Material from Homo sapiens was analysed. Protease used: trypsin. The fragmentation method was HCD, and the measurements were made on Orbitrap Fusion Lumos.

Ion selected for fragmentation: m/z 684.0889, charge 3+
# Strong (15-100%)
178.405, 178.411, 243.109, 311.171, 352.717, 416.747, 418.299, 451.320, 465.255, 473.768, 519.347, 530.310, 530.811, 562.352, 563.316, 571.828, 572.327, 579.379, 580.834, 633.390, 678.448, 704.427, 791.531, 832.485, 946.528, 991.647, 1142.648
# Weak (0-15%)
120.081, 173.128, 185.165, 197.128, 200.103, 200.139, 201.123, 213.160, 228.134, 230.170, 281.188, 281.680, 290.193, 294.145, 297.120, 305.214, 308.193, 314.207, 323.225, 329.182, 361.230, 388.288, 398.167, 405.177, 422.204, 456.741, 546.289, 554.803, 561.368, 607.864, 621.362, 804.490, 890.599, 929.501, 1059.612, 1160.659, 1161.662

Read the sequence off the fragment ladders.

Precursor neutral mass is 2049.245 Da (m/z 684.0889, charge state 3+).

y ladder from the C-terminus, baseline water + proton = 19.018:
y1 451.320: +432.302 = K(+304.21)
y2 579.379: +128.059 = Q
y3 678.448: +99.069 = V
y4 791.531: +113.083 = L/I
y5 890.599: +99.068 = V
y6 991.647: +101.048 = T
Delta (MH+ - last y): 1058.61 = an unresolved gap

b ions in order from the N-terminus, measured from a proton (1.007):
b1 418.299: +417.292 = L/I with the terminal +304.21
b2 519.347: +101.048 = T
b3 633.390: +114.043 = N
b4 704.427: +71.037 = A
b5 832.485: +128.058 = Q
b6 946.528: +114.043 = N
b7 1059.612: +113.084 = L/I
b8 1160.659: +101.047 = T

For the matched peptide, (tmtpro)-ITNAQNITVIVQK(tmtpro), the calculated mass is 2049.244 Da. These steps cannot tell L from I.

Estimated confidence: 0.99
Peak labels: internal TV-CO (173.13), internal VI-CO (185.17), internal AQ (200.10), internal NI-CO (200.14), internal TV (201.12), internal VI (213.16), internal NI (228.13), internal QN (243.11), y2-NH3²⁺ (281.68), y2²⁺ (290.19), tag ion (305.21), internal NIT-H2O (311.17), internal ITV (314.21), internal NIT (329.18), b1 (418.30), y1 (451.32), b2 (519.35), y2-H2O (561.37), y2-NH3 (562.35), y2 (579.38), b3 (633.39), y3 (678.45), b4 (704.43), y4 (791.53), a5 (804.49), b5 (832.49), y5 (890.60), b6-NH3 (929.50), b6 (946.53), y6 (991.65), b7 (1059.61), b8-H2O (1142.65), b8 (1160.66), b8+i (1161.66)